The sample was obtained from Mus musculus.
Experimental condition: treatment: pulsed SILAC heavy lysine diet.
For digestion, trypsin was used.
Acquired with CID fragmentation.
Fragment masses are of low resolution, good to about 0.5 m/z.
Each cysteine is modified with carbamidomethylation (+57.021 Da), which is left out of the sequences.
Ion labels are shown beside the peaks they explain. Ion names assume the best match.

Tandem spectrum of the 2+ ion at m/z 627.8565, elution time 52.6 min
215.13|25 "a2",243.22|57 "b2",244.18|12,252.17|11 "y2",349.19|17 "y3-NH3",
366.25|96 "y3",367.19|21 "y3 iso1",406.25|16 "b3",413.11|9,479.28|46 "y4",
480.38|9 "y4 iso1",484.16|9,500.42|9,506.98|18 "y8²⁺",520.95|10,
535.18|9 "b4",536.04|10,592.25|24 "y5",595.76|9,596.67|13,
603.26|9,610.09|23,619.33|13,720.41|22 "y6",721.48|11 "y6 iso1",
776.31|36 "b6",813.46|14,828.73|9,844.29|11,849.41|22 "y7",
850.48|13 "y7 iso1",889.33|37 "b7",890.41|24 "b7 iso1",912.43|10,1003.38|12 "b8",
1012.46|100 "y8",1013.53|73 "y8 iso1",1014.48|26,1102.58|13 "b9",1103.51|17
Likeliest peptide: LEYEQLLNVK[Label:13C(6)]
Chance of being right: 99%
Modifications: a heavy SILAC label on K10 | Molecular formula: C51[13C]6H93N13O18 | Calculated monoisotopic mass: 1253.6963 Da | Precursor error: +1.7 ppm | Share of listed intensity explained: 77% | Bond coverage: 8 of 9 | Observed mass: 1253.698 Da | Order not fixed by the main ion series: L1-E2